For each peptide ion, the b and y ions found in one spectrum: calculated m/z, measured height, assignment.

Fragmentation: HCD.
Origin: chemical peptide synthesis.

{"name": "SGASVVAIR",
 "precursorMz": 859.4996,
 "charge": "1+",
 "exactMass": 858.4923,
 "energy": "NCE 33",
 "peak_list": [[175.119,999,"y1"],[216.098,99,"b3"],[288.203,102,"y2"],[303.130,260,"b4"],[359.240,135,"y3"],[402.198,410,"b5"],[458.309,146,"y4"],[501.267,298,"b6"],[557.377,70,"y5"],[572.304,246,"b7"],[644.409,41,"y6"],[685.388,71,"b8"]]}

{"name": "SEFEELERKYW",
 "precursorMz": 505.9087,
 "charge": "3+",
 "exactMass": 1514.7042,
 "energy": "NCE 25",
 "peak_list": [[205.097,14,"y1"],[217.082,179,"b2"],[326.682,2,"y4^2+"],[364.150,7,"b3"],[368.160,17,"y2"],[391.203,3,"y5^2+"],[447.745,13,"y6^2+"],[493.193,1,"b4"],[496.255,3,"y3"],[512.267,47,"y7^2+"],[574.783,1,"b9^2+"],[576.788,120,"y8^2+"],[650.322,999,"y9^2+"],[652.357,11,"y4"],[656.314,2,"b10^2+"],[714.843,66,"y10^2+"],[781.399,8,"y5"],[894.483,9,"y6"],[1023.526,14,"y7"],[1152.568,2,"y8"]]}

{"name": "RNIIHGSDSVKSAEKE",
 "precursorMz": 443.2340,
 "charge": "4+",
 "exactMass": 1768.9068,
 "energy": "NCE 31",
 "peak_list": [[148.060,493,"y1"],[271.151,136,"b2"],[276.155,271,"y2"],[282.137,31,"y5^2+"],[317.693,429,"b5^2+"],[384.235,646,"b3"],[389.720,146,"b7^2+"],[403.223,26,"b11^3+"],[405.198,134,"y3"],[425.205,169,"y12^3+"],[432.234,143,"b12^3+"],[439.235,414,"y8^2+"],[447.233,913,"b8^2+"],[455.913,44,"b13^3+"],[476.235,125,"y4"],[490.749,999,"b9^2+"],[497.319,914,"b4"],[498.927,70,"b14^3+"],[540.283,167,"b10^2+"],[541.625,208,"b15^3+"],[563.267,665,"y5"],[568.775,253,"y11^2+"],[604.331,62,"b11^2+"],[634.378,141,"b5"],[637.305,352,"y12^2+"],[647.847,39,"b12^2+"],[691.362,224,"y6"],[747.887,25,"b14^2+"],[893.459,29,"b8"],[980.491,40,"b9"],[1079.559,63,"b10"]]}

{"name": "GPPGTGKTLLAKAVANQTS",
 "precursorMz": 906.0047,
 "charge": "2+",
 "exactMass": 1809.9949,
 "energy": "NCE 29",
 "peak_list": [[106.050,39,"y1"],[155.081,999,"b2"],[207.098,45,"y2"],[252.134,174,"b3"],[309.156,136,"b4"],[335.156,237,"y3"],[410.203,315,"b5"],[449.199,268,"y4"],[467.225,153,"b6"],[520.236,239,"y5"],[561.338,72,"b12^2+"],[595.320,497,"b7"],[596.856,222,"b13^2+"],[619.305,167,"y6"],[646.390,298,"b14^2+"],[681.909,240,"b15^2+"],[690.342,165,"y7"],[696.367,238,"b8"],[701.407,38,"y14^2+"],[738.930,367,"b16^2+"],[751.930,62,"y15^2+"],[780.441,69,"y16^2+"],[802.960,911,"b17^2+"],[809.452,414,"b9"],[818.437,302,"y8"],[828.968,302,"y17^2+"],[853.483,910,"b18^2+"],[877.494,392,"y18^2+"],[889.474,448,"y9"],[922.536,697,"b10"],[993.573,720,"b11"],[1002.558,246,"y10"],[1115.642,141,"y11"],[1121.668,371,"b12"],[1192.705,380,"b13"],[1216.690,310,"y12"],[1291.773,701,"b14"],[1344.785,96,"y13"],[1362.810,463,"b15"],[1401.806,225,"y14"],[1476.853,138,"b16"],[1502.854,48,"y15"],[1559.875,132,"y16"],[1656.928,540,"y17"]]}

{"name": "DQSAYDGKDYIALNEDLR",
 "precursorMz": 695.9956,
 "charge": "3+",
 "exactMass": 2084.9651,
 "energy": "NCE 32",
 "peak_list": [[175.119,170,"y1"],[244.093,773,"b2"],[288.203,999,"y2"],[323.661,14,"y5^2+"],[331.125,165,"b3"],[380.203,36,"y6^2+"],[402.162,56,"b4"],[403.230,127,"y3"],[415.722,8,"y7^2+"],[433.188,6,"b8^2+"],[490.701,16,"b9^2+"],[532.273,173,"y4"],[565.225,23,"b5"],[572.233,12,"b10^2+"],[628.775,7,"b11^2+"],[646.315,653,"y5"],[675.357,36,"y11^2+"],[680.252,17,"b6"],[703.867,69,"y12^2+"],[759.400,453,"y6"],[761.381,91,"y13^2+"],[830.437,840,"y7"],[842.912,104,"y14^2+"],[865.369,17,"b8"],[878.431,76,"y15^2+"],[921.947,217,"y16^2+"],[943.521,177,"y8"],[980.396,108,"b9"],[1106.584,110,"y9"],[1143.459,169,"b10"],[1221.611,158,"y10"],[1256.543,19,"b11"],[1327.580,26,"b12"],[1349.706,12,"y11"],[1406.727,23,"y12"],[1521.754,17,"y13"]]}

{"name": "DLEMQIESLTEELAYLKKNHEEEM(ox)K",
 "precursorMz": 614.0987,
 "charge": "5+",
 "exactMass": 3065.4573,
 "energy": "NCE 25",
 "peak_list": [[147.113,43,"y1"],[229.118,253,"b2"],[294.148,19,"y2"],[358.161,185,"b3"],[489.201,83,"b4"],[550.284,45,"y13^3+"],[593.298,95,"y14^3+"],[617.260,234,"b5"],[636.312,263,"y15^3+"],[669.995,880,"y16^3+"],[707.689,247,"y17^3+"],[730.344,153,"b6"],[732.861,48,"y11^2+"],[736.700,999,"y18^3+"],[768.380,117,"y12^2+"],[779.714,362,"y19^3+"],[817.409,108,"y20^3+"],[824.922,38,"y13^2+"],[889.443,37,"y14^2+"],[946.419,43,"b8"],[953.964,47,"y15^2+"],[1004.488,53,"y16^2+"]]}

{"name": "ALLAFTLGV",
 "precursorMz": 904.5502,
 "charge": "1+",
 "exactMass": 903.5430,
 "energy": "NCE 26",
 "peak_list": [[185.128,114,"b2"],[288.192,128,"y3"],[298.213,418,"b3"],[369.250,697,"b4"],[389.239,129,"y4"],[516.318,428,"b5"],[536.308,240,"y5"],[607.345,107,"y6"],[617.366,999,"b6"],[720.429,67,"y7"],[730.450,345,"b7"],[787.471,324,"b8"]]}

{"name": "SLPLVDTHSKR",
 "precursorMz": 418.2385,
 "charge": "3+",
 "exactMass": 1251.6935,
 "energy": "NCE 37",
 "peak_list": [[175.119,549,"y1"],[201.123,319,"b2"],[264.156,270,"y4^2+"],[298.176,7,"b3"],[303.214,120,"y2"],[314.680,518,"y5^2+"],[372.193,371,"y6^2+"],[390.246,643,"y3"],[421.728,533,"y7^2+"],[478.270,327,"y8^2+"],[526.796,107,"y9^2+"],[527.305,416,"y4"],[628.353,805,"y5"],[743.379,999,"y6"],[842.448,641,"y7"],[955.532,249,"y8"]]}